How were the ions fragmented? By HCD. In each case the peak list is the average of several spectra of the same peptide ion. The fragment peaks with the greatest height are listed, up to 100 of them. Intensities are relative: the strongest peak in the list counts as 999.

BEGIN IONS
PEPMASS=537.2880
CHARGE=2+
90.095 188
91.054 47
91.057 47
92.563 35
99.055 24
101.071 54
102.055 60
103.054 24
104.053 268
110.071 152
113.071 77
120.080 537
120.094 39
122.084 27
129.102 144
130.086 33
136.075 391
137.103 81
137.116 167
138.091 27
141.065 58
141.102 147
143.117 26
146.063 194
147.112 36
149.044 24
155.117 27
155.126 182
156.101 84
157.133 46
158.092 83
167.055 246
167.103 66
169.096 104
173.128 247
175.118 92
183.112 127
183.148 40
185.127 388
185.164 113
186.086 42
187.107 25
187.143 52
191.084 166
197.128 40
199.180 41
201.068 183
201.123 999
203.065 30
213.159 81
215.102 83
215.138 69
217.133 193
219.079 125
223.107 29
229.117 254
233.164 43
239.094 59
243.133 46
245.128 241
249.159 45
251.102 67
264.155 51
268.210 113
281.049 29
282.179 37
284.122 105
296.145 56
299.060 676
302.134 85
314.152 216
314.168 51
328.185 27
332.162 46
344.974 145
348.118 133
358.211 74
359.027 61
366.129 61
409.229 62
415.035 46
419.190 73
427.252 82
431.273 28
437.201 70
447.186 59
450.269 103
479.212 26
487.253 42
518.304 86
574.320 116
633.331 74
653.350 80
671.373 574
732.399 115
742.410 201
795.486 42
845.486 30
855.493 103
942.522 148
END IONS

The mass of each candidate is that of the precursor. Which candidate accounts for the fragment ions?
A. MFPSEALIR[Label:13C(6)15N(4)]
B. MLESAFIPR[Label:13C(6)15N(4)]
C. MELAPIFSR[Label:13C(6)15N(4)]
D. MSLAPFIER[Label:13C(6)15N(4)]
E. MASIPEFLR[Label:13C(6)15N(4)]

MSLAPFIER[Label:13C(6)15N(4)], labeled D. Matched fragment ions of the b and y series: 3 for A, 4 for B, 2 for C, 10 for D and 4 for E.

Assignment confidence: 99%
Peak labels: {"y1": 185.127, "y2": 314.168, "y3": 427.252, "y4": 574.320, "y5": 671.373, "y6": 742.410, "y7": 855.493, "y8": 942.522, "b2": 219.079, "b3": 332.162, "b2-H2O": 201.068, "b3-H2O": 314.152, "a2": 191.084, "internal LAP": 282.179, "internal PFI": 358.211, "internal PFIE": 487.253, "imm E": 102.055, "imm M": 104.053, "imm F": 120.080}